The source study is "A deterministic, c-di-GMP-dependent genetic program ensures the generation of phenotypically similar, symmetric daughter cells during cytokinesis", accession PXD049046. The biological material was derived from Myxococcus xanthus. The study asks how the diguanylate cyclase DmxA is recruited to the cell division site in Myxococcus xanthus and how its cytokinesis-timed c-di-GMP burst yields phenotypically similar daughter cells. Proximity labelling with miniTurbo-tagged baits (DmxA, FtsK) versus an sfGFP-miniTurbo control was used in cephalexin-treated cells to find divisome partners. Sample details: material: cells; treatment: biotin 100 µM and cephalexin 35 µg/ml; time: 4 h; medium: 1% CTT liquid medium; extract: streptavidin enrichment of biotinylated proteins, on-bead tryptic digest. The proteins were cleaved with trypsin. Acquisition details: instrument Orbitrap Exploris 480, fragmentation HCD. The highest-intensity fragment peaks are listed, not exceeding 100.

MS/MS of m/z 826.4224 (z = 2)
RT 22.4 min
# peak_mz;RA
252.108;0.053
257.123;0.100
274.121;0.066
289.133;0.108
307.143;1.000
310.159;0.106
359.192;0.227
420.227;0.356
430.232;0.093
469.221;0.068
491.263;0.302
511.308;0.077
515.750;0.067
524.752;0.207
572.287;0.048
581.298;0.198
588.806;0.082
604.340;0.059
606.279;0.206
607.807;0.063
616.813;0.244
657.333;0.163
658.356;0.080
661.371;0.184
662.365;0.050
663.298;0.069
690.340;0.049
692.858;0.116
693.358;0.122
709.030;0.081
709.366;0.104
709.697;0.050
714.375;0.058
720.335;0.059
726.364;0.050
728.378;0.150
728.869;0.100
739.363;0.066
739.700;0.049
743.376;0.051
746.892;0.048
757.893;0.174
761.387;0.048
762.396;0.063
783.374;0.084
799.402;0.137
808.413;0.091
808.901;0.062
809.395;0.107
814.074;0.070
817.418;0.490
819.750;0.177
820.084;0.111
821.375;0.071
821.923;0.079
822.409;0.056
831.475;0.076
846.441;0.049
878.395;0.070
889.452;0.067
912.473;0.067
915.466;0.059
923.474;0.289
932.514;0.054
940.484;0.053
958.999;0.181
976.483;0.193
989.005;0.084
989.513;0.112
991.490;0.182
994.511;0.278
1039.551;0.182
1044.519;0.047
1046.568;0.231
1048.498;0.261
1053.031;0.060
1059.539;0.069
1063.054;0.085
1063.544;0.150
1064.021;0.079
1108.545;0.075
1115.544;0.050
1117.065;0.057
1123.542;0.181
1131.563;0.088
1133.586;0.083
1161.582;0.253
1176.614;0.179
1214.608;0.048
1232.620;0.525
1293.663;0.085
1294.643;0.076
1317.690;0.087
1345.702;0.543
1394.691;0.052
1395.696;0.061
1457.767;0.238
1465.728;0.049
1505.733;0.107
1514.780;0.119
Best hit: HGGK[+226.0776]GGTGLGLAIC[+57.0215]K
Estimated confidence: 0.80
Alternatives: none found
Labelled peaks: b3 = 252.108 | int. IC[+57.0215] = 274.121 | y2-H2O = 289.133 | y2 = 307.143 | y3 = 420.227 | int. GGK[+226.0776] = 469.221 | y4 = 491.263 | b10-H2O²⁺ = 515.750 | b10²⁺ = 524.752 | b11-H2O²⁺ = 572.287 | b11²⁺ = 581.298 | b4 = 606.279 | b12-H2O²⁺ = 607.807 | b12²⁺ = 616.813 | y6 = 661.371 | b5 = 663.298 | y14²⁺ = 757.893 | precursor-H2O²⁺ = 817.418 | b7 = 821.375 | y8 = 831.475 | b8 = 878.395 | y9 = 932.514 | y11 = 1046.568 | b10 = 1048.498 | a11 = 1133.586 | b11 = 1161.582 | b12-H2O = 1214.608 | b12 = 1232.620 | b13 = 1345.702 | y13 = 1457.767 | b14 = 1505.733 | y14 = 1514.780